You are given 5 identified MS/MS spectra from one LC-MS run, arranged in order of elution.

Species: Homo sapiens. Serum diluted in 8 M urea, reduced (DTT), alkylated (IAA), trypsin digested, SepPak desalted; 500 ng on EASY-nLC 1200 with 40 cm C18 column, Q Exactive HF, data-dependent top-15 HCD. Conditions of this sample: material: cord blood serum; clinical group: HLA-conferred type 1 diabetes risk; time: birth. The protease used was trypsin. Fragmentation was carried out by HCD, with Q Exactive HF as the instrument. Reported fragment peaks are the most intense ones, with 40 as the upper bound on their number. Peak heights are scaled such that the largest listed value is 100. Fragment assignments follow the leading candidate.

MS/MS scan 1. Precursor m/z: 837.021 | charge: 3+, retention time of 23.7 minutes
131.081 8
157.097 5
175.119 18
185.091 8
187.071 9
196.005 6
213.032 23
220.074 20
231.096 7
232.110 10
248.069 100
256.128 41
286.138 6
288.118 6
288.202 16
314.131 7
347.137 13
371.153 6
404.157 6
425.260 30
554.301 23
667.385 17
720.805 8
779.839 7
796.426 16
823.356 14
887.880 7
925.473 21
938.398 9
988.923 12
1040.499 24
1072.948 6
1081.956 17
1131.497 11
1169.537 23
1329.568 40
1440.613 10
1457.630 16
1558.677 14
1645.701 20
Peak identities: 157.10 -> internal VG; 175.12 -> y1; 187.07 -> internal GE; 220.07 -> a2; 231.10 -> internal ET; 248.07 -> b2; 286.14 -> internal VGE; 288.12 -> internal GET; 288.20 -> y2; 347.14 -> b3; 404.16 -> b4; 425.26 -> y3; 554.30 -> y4; 667.39 -> y5; 720.81 -> y11-NH3++; 779.84 -> y12++; 796.43 -> y6; 823.36 -> y13++; 887.88 -> y14++; 925.47 -> y7; 938.40 -> y15++; 988.92 -> y16++; 1040.50 -> y8; 1072.95 -> y18-H2O++; 1081.96 -> y18++; 1131.50 -> y19++; 1169.54 -> y9; 1329.57 -> y10; 1457.63 -> y11; 1558.68 -> y12; 1645.70 -> y13
What it could be:
1. SC[Carbamidomethyl]VGETTESTQC[Carbamidomethyl]EDEELEHLR 0.99

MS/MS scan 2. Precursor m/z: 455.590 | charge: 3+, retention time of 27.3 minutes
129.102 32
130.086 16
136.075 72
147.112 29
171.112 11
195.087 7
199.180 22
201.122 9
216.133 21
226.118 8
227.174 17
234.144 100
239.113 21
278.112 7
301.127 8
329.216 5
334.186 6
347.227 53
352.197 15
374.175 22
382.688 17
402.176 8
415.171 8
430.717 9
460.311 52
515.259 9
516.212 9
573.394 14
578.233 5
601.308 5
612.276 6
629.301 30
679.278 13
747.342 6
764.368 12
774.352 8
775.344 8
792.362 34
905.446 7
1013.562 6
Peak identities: 129.10 -> y1-H2O; 130.09 -> y1-NH3; 136.08 -> immonium Y; 147.11 -> y1; 199.18 -> internal LI-CO; 201.12 -> internal LS; 216.13 -> y2-H2O; 227.17 -> internal LI; 234.14 -> y2; 239.11 -> internal TH; 278.11 -> internal YN; 301.13 -> internal HY; 329.22 -> y3-H2O; 334.19 -> b3-H2O; 347.23 -> y3; 352.20 -> b3; 402.18 -> internal THY; 415.17 -> internal HYN; 460.31 -> y4; 515.26 -> b4; 573.39 -> y5; 578.23 -> internal HYNY; 601.31 -> b10-NH3++; 612.28 -> b5-NH3; 629.30 -> b5; 764.37 -> a6; 774.35 -> b6-H2O; 775.34 -> b6-NH3; 792.36 -> b6; 905.45 -> b7; 1013.56 -> y8
What it could be:
1. ITHYNYLILSK 0.99

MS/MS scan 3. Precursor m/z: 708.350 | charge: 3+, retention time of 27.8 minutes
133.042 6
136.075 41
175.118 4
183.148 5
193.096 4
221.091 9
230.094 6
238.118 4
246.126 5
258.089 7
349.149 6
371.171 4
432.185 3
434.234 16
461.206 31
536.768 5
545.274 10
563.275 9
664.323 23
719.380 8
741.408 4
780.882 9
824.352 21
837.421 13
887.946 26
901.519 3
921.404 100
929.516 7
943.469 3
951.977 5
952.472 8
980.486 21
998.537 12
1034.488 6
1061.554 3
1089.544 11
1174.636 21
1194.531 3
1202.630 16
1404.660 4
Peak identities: 133.04 -> immonium C(cam); 136.08 -> immonium Y; 175.12 -> y1; 193.10 -> a2; 221.09 -> b2; 230.09 -> internal PC[Carbamidomethyl]-CO; 258.09 -> internal PC[Carbamidomethyl]; 349.15 -> b3; 371.17 -> internal PIC[Carbamidomethyl]; 432.19 -> b4-H2O; 434.23 -> y4; 461.21 -> y8++; 536.77 -> b9-NH3++; 545.27 -> b9++; 563.28 -> b5; 664.32 -> y6; 719.38 -> b6; 780.88 -> b13++; 824.35 -> y7; 837.42 -> y14++; 887.95 -> y15++; 901.52 -> a8; 921.40 -> y8; 929.52 -> b8; 943.47 -> y16-NH3++; 951.98 -> y16++; 952.47 -> y16++ 13C; 980.49 -> y17++; 1034.49 -> y9; 1061.55 -> a9; 1089.54 -> b9; 1174.64 -> a10; 1202.63 -> b10; 1404.66 -> y12
What it could be:
1. YGQTIRPIC[Carbamidomethyl]LPC[Carbamidomethyl]TEGTTR 0.99

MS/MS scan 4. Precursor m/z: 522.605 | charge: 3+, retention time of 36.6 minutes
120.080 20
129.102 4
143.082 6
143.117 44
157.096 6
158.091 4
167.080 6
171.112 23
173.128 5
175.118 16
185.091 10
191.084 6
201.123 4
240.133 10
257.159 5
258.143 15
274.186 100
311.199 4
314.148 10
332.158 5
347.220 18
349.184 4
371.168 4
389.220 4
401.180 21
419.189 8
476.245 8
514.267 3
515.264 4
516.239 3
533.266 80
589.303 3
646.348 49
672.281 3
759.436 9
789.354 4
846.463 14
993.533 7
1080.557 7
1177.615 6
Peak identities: 120.08 -> immonium F; 143.12 -> a2; 157.10 -> internal PS-CO; 158.09 -> y1-NH3; 167.08 -> internal PS-H2O; 171.11 -> b2; 173.13 -> internal SI-CO; 175.12 -> y1; 185.09 -> internal PS; 201.12 -> internal SI; 240.13 -> b3-H2O; 257.16 -> y2-NH3; 258.14 -> b3; 274.19 -> y2; 314.15 -> internal PSF-H2O; 332.16 -> internal PSF; 371.17 -> b4-H2O; 419.19 -> internal PSFS; 476.25 -> y4; 516.24 -> y5-NH3; 533.27 -> y5; 646.35 -> y6; 759.44 -> y7; 789.35 -> b8-H2O; 846.46 -> y8; 993.53 -> y9; 1080.56 -> y10
What it could be:
1. AVSMPSFSILGSDVR 0.99

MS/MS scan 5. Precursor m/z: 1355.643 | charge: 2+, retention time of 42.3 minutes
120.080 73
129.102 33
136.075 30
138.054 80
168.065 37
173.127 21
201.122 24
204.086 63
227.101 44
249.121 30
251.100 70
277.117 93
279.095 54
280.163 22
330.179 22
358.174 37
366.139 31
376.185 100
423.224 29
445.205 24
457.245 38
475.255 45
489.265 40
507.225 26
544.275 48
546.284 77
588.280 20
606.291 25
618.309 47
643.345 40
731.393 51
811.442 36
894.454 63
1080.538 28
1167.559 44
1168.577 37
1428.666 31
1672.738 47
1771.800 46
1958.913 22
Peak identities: 120.08 -> immonium F; 129.10 -> y1-H2O; 136.08 -> immonium Y; 249.12 -> a2; 277.12 -> b2; 358.17 -> b3-H2O; 376.19 -> b3; 457.25 -> b4-H2O; 475.26 -> b4; 489.27 -> y4; 588.28 -> b5-H2O; 606.29 -> b5; 618.31 -> y5; 731.39 -> y6; 894.45 -> y7; 1080.54 -> y8; 1167.56 -> y9; 1428.67 -> y11; 1672.74 -> y13; 1771.80 -> y14
What it could be:
1. EFVVMFSVVDENFSWYLEDNIK 0.99